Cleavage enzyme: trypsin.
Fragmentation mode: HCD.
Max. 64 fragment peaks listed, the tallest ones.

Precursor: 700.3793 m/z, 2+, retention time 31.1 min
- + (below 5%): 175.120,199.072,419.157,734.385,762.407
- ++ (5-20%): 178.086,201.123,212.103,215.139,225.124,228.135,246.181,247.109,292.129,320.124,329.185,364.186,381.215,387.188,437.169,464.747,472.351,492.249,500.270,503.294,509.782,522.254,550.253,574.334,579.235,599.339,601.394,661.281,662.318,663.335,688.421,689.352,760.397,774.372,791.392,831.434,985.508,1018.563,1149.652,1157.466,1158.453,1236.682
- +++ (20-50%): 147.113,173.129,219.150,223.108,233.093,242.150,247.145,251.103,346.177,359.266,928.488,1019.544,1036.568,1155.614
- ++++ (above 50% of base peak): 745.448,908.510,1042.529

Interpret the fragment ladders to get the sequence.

The neutral mass calculated from the precursor m/z 700.3793 and charge 2+ is 1398.744 Da.

The y ions, taken from the C-terminus, build up from water plus a proton (19.018):
y1 147.113: +128.095 = K
y2 246.181: +99.068 = V
y3 359.266: +113.085 = L/I
y4 472.351: +113.085 = L/I
y5 601.394: +129.043 = E
y6 688.421: +87.027 = S
y7 745.448: +57.027 = G
y8 908.510: +163.062 = Y
y9 1036.568: +128.058 = Q
y10 1149.652: +113.084 = L/I
y11 1236.682: +87.030 = S
Delta mass, final y ion to intact peptide (MH+): 163.07 = Y

Take a proton (1.007) as the start and read the b series from the N-terminus:
b2 251.103: +250.096 = perhaps S + Y (order unknown)
b3 364.186: +113.083 = L/I
b4 492.249: +128.063 = Q

Peptide matched to the spectrum: YSLQYGSEILVK, computed mass 1398.739 Da. The ladders do not distinguish L from I.

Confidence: 99%
Assignments: {"147.11": "y1", "173.13": "int SL-CO", "201.12": "int SL", "223.11": "a2", "233.09": "b2-H2O", "242.15": "int LQ", "246.18": "y2", "251.10": "b2", "292.13": "int QY", "329.19": "int SLQ", "346.18": "b3-H2O", "359.27": "y3", "364.19": "b3", "387.19": "int GSEI", "437.17": "int YGSE", "472.35": "y4", "492.25": "b4", "509.78": "y9-H2O²⁺", "601.39": "y5", "688.42": "y6", "745.45": "y7", "908.51": "y8", "1018.56": "y9-H2O", "1019.54": "y9-NH3", "1036.57": "y9", "1149.65": "y10", "1236.68": "y11"}
Likely interfering peptide: FVLGGPAADAGLTGR, charge 2, m/z 701.38; its peaks: y1 175.12, b2 247.15, y5 503.29, y6 574.33, y8 760.40, y9 831.43, y10 928.49, y11 985.51, y12 1042.53, y13 1155.61